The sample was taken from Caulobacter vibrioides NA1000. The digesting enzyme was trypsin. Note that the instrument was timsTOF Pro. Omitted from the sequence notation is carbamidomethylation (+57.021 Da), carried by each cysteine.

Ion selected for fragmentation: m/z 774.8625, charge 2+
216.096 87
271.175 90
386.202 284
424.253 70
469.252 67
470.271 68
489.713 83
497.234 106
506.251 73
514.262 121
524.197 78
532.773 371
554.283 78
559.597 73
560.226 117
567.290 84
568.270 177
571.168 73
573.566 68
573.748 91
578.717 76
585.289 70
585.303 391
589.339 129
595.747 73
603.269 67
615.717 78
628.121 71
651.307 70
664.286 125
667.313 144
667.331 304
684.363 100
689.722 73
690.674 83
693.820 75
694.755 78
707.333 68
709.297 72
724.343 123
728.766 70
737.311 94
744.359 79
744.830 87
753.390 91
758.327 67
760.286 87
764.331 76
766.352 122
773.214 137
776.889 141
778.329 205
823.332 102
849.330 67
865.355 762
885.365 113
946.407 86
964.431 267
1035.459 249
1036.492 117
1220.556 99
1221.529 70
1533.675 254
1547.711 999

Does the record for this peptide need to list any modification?
No, none.

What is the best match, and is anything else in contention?
TNLGQAVSNCGNGTR
Certainty: secure, 99%

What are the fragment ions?
664.286	y6
778.329	y7
865.355	y8
964.431	y9
1035.459	y10
1220.556	y12
667.313	y13 2+
724.343	y14 2+
216.096	b2
386.202	b4
514.262	b5
585.303	b6
684.363	b7
946.407	y9-H2O
573.748	y11-NH3 2+
497.234	b5-NH3
567.290	b6-H2O
568.270	b6-NH3
667.331	b7-NH3
753.390	b8-H2O
766.352	p-NH3 2+

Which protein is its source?
TonB-dependent receptor (CCNA_02895, A0A0H3CBQ7), residues 257 to 271.